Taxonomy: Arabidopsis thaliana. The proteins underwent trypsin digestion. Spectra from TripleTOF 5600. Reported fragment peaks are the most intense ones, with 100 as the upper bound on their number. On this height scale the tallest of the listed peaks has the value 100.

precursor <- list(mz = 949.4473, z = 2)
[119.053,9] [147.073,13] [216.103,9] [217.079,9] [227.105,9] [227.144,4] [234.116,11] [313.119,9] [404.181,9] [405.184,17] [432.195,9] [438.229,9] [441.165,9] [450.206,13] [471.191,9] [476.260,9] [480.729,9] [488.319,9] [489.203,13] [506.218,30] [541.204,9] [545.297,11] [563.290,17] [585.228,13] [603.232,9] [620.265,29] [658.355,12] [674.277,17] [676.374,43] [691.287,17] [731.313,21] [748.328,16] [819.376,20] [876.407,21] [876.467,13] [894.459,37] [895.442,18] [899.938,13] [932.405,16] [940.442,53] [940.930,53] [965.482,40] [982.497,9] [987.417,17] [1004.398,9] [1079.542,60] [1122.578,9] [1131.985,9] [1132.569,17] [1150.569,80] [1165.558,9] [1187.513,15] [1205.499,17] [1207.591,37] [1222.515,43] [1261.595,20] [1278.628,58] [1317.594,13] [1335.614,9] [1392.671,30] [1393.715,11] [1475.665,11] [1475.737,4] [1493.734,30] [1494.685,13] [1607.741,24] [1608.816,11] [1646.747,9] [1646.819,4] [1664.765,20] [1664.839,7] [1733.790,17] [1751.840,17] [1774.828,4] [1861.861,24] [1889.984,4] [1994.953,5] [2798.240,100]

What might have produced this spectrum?
#1 HTGPGILSMANAGANTNGSQ [0.99]

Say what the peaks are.
- y5, 506.22
- y6, 620.27
- y7, 691.29
- y8, 748.33
- y13, 1222.52
- y14, 1335.61
- b5, 450.21
- b6, 563.29
- b7, 676.37
- b9, 894.46
- b10, 965.48
- b11, 1079.54
- b12, 1150.57
- b13, 1207.59
- b14, 1278.63
- b15, 1392.67
- b16, 1493.73
- b17, 1607.74
- b18, 1664.77
- b19, 1751.84
- b19(2+), 876.41
- y2-NH3, 217.08
- y5-NH3, 489.20
- y6-NH3, 603.23
- y7-NH3, 674.28
- y11-NH3, 987.42
- y13-NH3, 1205.50
- y14-H2O, 1317.59
- b5-H2O, 432.20
- b7-H2O, 658.36
- b12-H2O, 1132.57
- b14-NH3, 1261.60
- b18-H2O, 1646.75
- b19-H2O, 1733.79
- a12, 1122.58
- prec-H2O(2+), 940.44
- prec-NH3(2+), 940.93